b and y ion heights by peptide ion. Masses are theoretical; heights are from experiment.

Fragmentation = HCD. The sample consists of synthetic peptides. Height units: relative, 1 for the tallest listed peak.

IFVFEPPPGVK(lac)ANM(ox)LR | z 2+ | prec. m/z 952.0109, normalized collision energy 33
    productMz:175.119, I:0.17, annotation:y1
    productMz:261.160, I:0.83, annotation:b2
    productMz:288.203, I:0.04, annotation:y2
    productMz:360.228, I:0.33, annotation:b3
    productMz:537.292, I:0.30, annotation:y9^2
    productMz:585.819, I:0.76, annotation:y10^2
    productMz:620.318, I:0.05, annotation:y5
    productMz:634.345, I:0.67, annotation:y11^2
    productMz:820.435, I:0.06, annotation:y6
    productMz:1073.577, I:0.34, annotation:y9
    productMz:1170.630, I:0.25, annotation:y10
    productMz:1267.683, I:1.00, annotation:y11
    productMz:1396.725, I:0.06, annotation:y12

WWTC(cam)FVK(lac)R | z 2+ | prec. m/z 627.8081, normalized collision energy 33
    productMz:175.119, I:1.00, annotation:y1
    productMz:311.190, I:0.03, annotation:y4^2
    productMz:373.166, I:0.35, annotation:b2
    productMz:375.235, I:0.68, annotation:y2
    productMz:474.214, I:0.07, annotation:b3
    productMz:474.303, I:0.65, annotation:y3
    productMz:621.372, I:0.83, annotation:y4

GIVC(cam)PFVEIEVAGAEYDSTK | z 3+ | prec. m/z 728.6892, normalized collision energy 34
    productMz:147.113, I:0.19, annotation:y1
    productMz:171.113, I:0.34, annotation:b2
    productMz:248.160, I:0.10, annotation:y2
    productMz:270.181, I:0.19, annotation:b3
    productMz:335.193, I:0.30, annotation:y3
    productMz:430.212, I:0.10, annotation:b4
    productMz:450.219, I:0.22, annotation:y4
    productMz:613.283, I:0.30, annotation:y5
    productMz:674.333, I:0.12, annotation:b6
    productMz:742.325, I:0.23, annotation:y6
    productMz:773.401, I:0.17, annotation:b7
    productMz:813.362, I:0.18, annotation:y7
    productMz:870.384, I:1.00, annotation:y8
    productMz:902.444, I:0.33, annotation:b8
    productMz:941.421, I:0.68, annotation:y9
    productMz:1015.528, I:0.10, annotation:b9
    productMz:1040.490, I:0.29, annotation:y10
    productMz:1144.571, I:0.16, annotation:b10
    productMz:1169.532, I:0.11, annotation:y11
    productMz:1411.659, I:0.06, annotation:y13

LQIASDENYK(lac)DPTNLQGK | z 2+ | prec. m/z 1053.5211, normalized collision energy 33
    productMz:147.113, I:0.05, annotation:y1
    productMz:204.134, I:0.14, annotation:y2
    productMz:242.150, I:1.00, annotation:b2
    productMz:332.193, I:0.15, annotation:y3
    productMz:355.234, I:0.18, annotation:b3
    productMz:426.271, I:0.06, annotation:b4
    productMz:445.277, I:0.10, annotation:y4
    productMz:559.320, I:0.12, annotation:y5
    productMz:628.330, I:0.02, annotation:b6
    productMz:660.367, I:0.04, annotation:y6
    productMz:757.420, I:0.80, annotation:y7
    productMz:872.447, I:0.25, annotation:y8
    productMz:1034.479, I:0.04, annotation:b9
    productMz:1072.563, I:0.15, annotation:y9
    productMz:1235.627, I:0.08, annotation:y10
    productMz:1349.670, I:0.07, annotation:y11
    productMz:1478.712, I:0.05, annotation:y12
    productMz:1593.739, I:0.03, annotation:y13
    productMz:1680.771, I:0.06, annotation:y14
    productMz:1751.808, I:0.04, annotation:y15
    productMz:1864.892, I:0.02, annotation:y16

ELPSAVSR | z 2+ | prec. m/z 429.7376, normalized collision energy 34
    productMz:175.119, I:0.22, annotation:y1
    productMz:243.134, I:0.08, annotation:b2
    productMz:262.151, I:0.08, annotation:y2
    productMz:308.674, I:0.39, annotation:y6^2
    productMz:361.219, I:0.11, annotation:y3
    productMz:432.257, I:0.37, annotation:y4
    productMz:519.289, I:1.00, annotation:y5
    productMz:616.341, I:0.92, annotation:y6
    productMz:729.425, I:0.01, annotation:y7

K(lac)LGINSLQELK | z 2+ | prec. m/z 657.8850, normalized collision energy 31
    productMz:147.113, I:0.26, annotation:y1
    productMz:260.197, I:0.15, annotation:y2
    productMz:314.207, I:0.33, annotation:b2
    productMz:371.229, I:0.44, annotation:b3
    productMz:389.239, I:0.10, annotation:y3
    productMz:399.740, I:0.01, annotation:b7^2
    productMz:463.769, I:0.01, annotation:b8^2
    productMz:484.313, I:0.04, annotation:b4
    productMz:517.298, I:0.12, annotation:y4
    productMz:598.356, I:0.04, annotation:b5
    productMz:630.382, I:0.08, annotation:y5
    productMz:685.388, I:0.02, annotation:b6
    productMz:717.414, I:0.12, annotation:y6
    productMz:798.472, I:0.01, annotation:b7
    productMz:831.457, I:0.37, annotation:y7
    productMz:926.531, I:0.02, annotation:b8
    productMz:944.541, I:0.10, annotation:y8
    productMz:1001.563, I:1.00, annotation:y9
    productMz:1055.573, I:0.04, annotation:b9
    productMz:1114.647, I:0.23, annotation:y10

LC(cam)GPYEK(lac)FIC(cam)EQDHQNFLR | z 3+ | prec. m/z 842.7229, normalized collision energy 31
    productMz:175.119, I:1.00, annotation:y1
    productMz:288.203, I:0.16, annotation:y2
    productMz:331.143, I:0.69, annotation:b3
    productMz:435.271, I:0.01, annotation:y3
    productMz:529.262, I:0.38, annotation:y8^2
    productMz:549.314, I:0.32, annotation:y4
    productMz:591.260, I:0.05, annotation:b5
    productMz:593.784, I:0.19, annotation:y9^2
    productMz:677.373, I:0.42, annotation:y5
    productMz:735.326, I:0.02, annotation:b11^2
    productMz:799.355, I:0.08, annotation:b12^2
    productMz:814.432, I:0.55, annotation:y6
    productMz:903.933, I:0.06, annotation:y13^2
    productMz:920.418, I:0.26, annotation:b7
    productMz:925.398, I:0.01, annotation:b14^2
    productMz:929.459, I:0.35, annotation:y7
    productMz:1057.517, I:0.21, annotation:y8
    productMz:1127.023, I:0.40, annotation:y17^2
    productMz:1176.525, I:0.04, annotation:b18^2
    productMz:1180.571, I:0.05, annotation:b9
    productMz:1186.560, I:0.22, annotation:y9

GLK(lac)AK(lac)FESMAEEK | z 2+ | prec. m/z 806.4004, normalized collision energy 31
    productMz:147.113, I:0.12, annotation:y1
    productMz:171.113, I:0.19, annotation:b2
    productMz:276.155, I:0.20, annotation:y2
    productMz:371.229, I:1.00, annotation:b3
    productMz:405.198, I:0.11, annotation:y3
    productMz:442.266, I:0.24, annotation:b4
    productMz:476.235, I:0.31, annotation:y4
    productMz:503.266, I:0.01, annotation:b8^2
    productMz:585.771, I:0.03, annotation:y9^2
    productMz:604.305, I:0.01, annotation:b10^2
    productMz:607.276, I:0.15, annotation:y5
    productMz:621.290, I:0.01, annotation:y10^2
    productMz:642.382, I:0.09, annotation:b5
    productMz:694.308, I:0.29, annotation:y6
    productMz:721.348, I:0.18, annotation:y11^2
    productMz:823.350, I:0.25, annotation:y7
    productMz:918.493, I:0.01, annotation:b7
    productMz:970.419, I:0.75, annotation:y8
    productMz:1005.525, I:0.01, annotation:b8
    productMz:1136.566, I:0.01, annotation:b9
    productMz:1170.535, I:0.51, annotation:y9
    productMz:1207.603, I:0.01, annotation:b10
    productMz:1241.572, I:0.77, annotation:y10
    productMz:1441.688, I:0.08, annotation:y11

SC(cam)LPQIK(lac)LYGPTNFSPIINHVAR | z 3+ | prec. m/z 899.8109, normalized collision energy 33
    productMz:175.119, I:0.50, annotation:y1
    productMz:460.277, I:0.14, annotation:y8^2
    productMz:596.326, I:0.13, annotation:y5
    productMz:709.410, I:0.30, annotation:y6
    productMz:899.984, I:0.19, annotation:y16^2
    productMz:919.547, I:1.00, annotation:y8
    productMz:1006.579, I:0.64, annotation:y9
    productMz:1153.648, I:0.29, annotation:y10
    productMz:1368.738, I:0.19, annotation:y12
    productMz:1522.812, I:0.33, annotation:y14
    productMz:1685.876, I:0.19, annotation:y15

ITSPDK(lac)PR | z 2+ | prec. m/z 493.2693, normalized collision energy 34
    productMz:175.119, I:0.09, annotation:y1
    productMz:215.139, I:0.18, annotation:b2
    productMz:272.172, I:0.18, annotation:y2
    productMz:294.161, I:0.01, annotation:y4^2
    productMz:342.687, I:0.72, annotation:y5^2
    productMz:386.203, I:0.12, annotation:y6^2
    productMz:406.213, I:0.02, annotation:b7^2
    productMz:472.288, I:0.47, annotation:y3
    productMz:587.315, I:0.34, annotation:y4
    productMz:684.367, I:0.77, annotation:y5
    productMz:771.400, I:1.00, annotation:y6
    productMz:872.447, I:0.49, annotation:y7

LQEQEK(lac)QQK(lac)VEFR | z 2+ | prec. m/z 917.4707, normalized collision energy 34
    productMz:175.119, I:0.92, annotation:y1
    productMz:242.150, I:0.77, annotation:b2
    productMz:322.187, I:0.77, annotation:y2
    productMz:371.193, I:0.26, annotation:b3
    productMz:451.230, I:0.82, annotation:y3
    productMz:550.298, I:0.73, annotation:y4
    productMz:750.414, I:0.55, annotation:y5
    productMz:878.473, I:0.62, annotation:y6
    productMz:1006.532, I:0.99, annotation:y7
    productMz:1206.648, I:1.00, annotation:y8
    productMz:1335.690, I:0.91, annotation:y9
    productMz:1463.749, I:0.43, annotation:y10
    productMz:1592.792, I:0.90, annotation:y11

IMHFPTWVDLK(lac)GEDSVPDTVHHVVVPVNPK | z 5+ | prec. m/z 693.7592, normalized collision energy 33
    productMz:147.113, I:0.08, annotation:y1
    productMz:244.166, I:0.25, annotation:y2
    productMz:358.208, I:0.08, annotation:y3
    productMz:382.191, I:0.10, annotation:b3
    productMz:457.223, I:0.05, annotation:b7^2
    productMz:494.801, I:0.07, annotation:y9^2
    productMz:513.288, I:0.21, annotation:y14^3
    productMz:529.259, I:0.15, annotation:b4
    productMz:554.330, I:0.33, annotation:y5
    productMz:563.330, I:0.06, annotation:y10^2
    productMz:564.271, I:0.05, annotation:b9^2
    productMz:653.398, I:0.07, annotation:y6
    productMz:663.388, I:0.11, annotation:y12^2
    productMz:720.902, I:0.06, annotation:y13^2
    productMz:727.360, I:0.10, annotation:b6
    productMz:742.390, I:0.05, annotation:y20^3
    productMz:752.466, I:0.13, annotation:y7
    productMz:769.428, I:1.00, annotation:y14^2
    productMz:780.085, I:0.04, annotation:y21^3
    productMz:818.962, I:0.04, annotation:y15^2
    productMz:851.535, I:0.12, annotation:y8
    productMz:862.478, I:0.06, annotation:y16^2
    productMz:871.416, I:0.03, annotation:b14^2
    productMz:913.439, I:0.11, annotation:b7
    productMz:919.992, I:0.06, annotation:y17^2
    productMz:984.513, I:0.24, annotation:y18^2
    productMz:988.594, I:0.14, annotation:y9
    productMz:1012.507, I:0.12, annotation:b8
    productMz:1013.024, I:0.16, annotation:y19^2
    productMz:1125.653, I:0.07, annotation:y10
    productMz:1127.534, I:0.13, annotation:b9
    productMz:1240.618, I:0.11, annotation:b10
    productMz:1440.734, I:0.04, annotation:b11
    productMz:1537.849, I:0.03, annotation:y14

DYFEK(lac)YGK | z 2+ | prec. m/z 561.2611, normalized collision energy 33
    productMz:147.113, I:0.11, annotation:y1
    productMz:204.134, I:0.27, annotation:y2
    productMz:279.098, I:0.30, annotation:b2
    productMz:284.160, I:0.01, annotation:y4^2
    productMz:367.198, I:0.57, annotation:y3
    productMz:422.216, I:0.08, annotation:y6^2
    productMz:426.166, I:0.03, annotation:b3
    productMz:555.209, I:0.01, annotation:b4
    productMz:567.314, I:0.50, annotation:y4
    productMz:696.356, I:0.53, annotation:y5
    productMz:755.325, I:0.01, annotation:b5
    productMz:843.425, I:1.00, annotation:y6
    productMz:1006.488, I:0.01, annotation:y7